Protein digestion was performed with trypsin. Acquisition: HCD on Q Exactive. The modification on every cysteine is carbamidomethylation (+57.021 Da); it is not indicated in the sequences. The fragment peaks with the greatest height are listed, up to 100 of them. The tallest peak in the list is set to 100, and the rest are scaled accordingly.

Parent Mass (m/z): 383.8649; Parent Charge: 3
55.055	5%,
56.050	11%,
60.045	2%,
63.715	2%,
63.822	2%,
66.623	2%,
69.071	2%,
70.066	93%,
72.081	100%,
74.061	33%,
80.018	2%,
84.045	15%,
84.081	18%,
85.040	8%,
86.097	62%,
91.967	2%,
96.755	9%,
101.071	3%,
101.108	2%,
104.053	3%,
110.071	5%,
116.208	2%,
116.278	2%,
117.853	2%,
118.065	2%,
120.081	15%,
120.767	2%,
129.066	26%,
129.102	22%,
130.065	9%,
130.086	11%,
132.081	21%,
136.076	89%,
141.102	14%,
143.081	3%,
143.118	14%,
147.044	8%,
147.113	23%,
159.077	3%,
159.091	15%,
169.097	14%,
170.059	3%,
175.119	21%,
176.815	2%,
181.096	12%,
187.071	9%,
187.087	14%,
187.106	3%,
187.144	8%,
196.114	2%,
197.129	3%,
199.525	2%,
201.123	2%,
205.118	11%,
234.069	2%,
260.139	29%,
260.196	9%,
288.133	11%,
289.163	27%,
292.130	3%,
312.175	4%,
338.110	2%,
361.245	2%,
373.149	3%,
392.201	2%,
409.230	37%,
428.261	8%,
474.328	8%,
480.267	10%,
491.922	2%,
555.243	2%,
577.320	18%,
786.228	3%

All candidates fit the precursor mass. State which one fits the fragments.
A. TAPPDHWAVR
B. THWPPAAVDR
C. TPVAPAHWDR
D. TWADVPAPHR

D
Matched fragment ions of the b and y series: 2 for A, 1 for B, 1 for C and 8 for D.

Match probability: 0.99
Fragment ions: y1 +R at 175.119; y2 +H at 312.175; y3 +P at 409.230; y3^2+ at 205.118; y4 +A at 480.267; y5 +P at 577.320; y5^2+ at 289.163; b2 +TW at 288.133; y3-NH3 at 392.201; a1 at 74.061; a2 at 260.139; int(PA-CO) at 141.102; int(AD-CO) at 159.077; int(PA) at 169.097; int(AD) at 187.071; int(VP) at 197.129; int(WAD) at 373.149; imm. P at 70.066; imm. V at 72.081; imm. H at 110.071; imm. W at 159.091